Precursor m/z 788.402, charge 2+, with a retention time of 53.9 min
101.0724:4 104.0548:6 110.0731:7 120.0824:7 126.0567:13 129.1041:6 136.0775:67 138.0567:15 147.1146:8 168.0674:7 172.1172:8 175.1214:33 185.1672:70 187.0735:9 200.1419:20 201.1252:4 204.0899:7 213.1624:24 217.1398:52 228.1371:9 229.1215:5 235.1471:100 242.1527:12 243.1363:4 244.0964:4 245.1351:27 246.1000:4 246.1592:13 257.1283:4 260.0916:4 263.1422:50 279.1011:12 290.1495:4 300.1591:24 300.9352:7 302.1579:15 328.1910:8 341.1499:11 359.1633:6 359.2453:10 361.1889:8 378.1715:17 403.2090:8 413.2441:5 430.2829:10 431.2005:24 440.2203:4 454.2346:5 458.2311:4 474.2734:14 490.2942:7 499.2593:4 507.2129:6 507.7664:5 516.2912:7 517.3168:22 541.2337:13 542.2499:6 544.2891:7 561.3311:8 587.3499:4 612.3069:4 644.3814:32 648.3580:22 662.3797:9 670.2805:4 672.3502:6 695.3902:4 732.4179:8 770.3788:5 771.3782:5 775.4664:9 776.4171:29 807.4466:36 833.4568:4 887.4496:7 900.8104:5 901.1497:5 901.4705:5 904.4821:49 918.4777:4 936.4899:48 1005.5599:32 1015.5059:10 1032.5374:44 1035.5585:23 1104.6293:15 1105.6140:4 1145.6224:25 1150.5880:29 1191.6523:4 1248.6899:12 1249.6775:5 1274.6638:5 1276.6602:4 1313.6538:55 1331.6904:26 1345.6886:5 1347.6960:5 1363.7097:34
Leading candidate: YVYDVEYGILADR
Probability: 99%
Mods: none
Chemical formula: C73H106N16O23
Theoretical neutral mass: 1574.7617 Da
Share of listed intensity explained: 37%
Neutral mass: 1574.789 Da
Explained peaks: Imm-Y 136.0775 | y1 175.1214 | a2 235.1471 | b2 263.1422 | y2 290.1495 | internal LAD 300.1591 | y3 361.1889 | internal VYD 378.1715 | internal ILAD 413.2441 | y4 474.2734 | internal YDVE 507.2129 | b4 541.2337 | y6 644.3814 | y7 807.4466 | y8-H2O 918.4777 | y8 936.4899 | y9 1035.5585 | y10 1150.5880 | y11 1313.6538
Looks chimeric with: MLGELQQQMSALAR (2+), giving b2 245.1351 | y2 246.1592 | b3 302.1579 | y3 359.2453 | y4 430.2829 | b4 431.2005 | y5 517.3168 | b5 544.2891 | y6 648.3580 | b6 672.3502 | y7 776.4171 | y8 904.4821 | y9 1032.5374 | y10 1145.6224 | y11 1274.6638 | y12 1331.6904

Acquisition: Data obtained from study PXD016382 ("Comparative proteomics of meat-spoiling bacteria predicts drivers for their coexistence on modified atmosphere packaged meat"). Sample details: material: bacterial cells; medium: meat simulation medium; time: exponential growth phase. Proteolytic enzyme: trypsin. How were the spectra acquired? On Q Exactive HF-X, using HCD.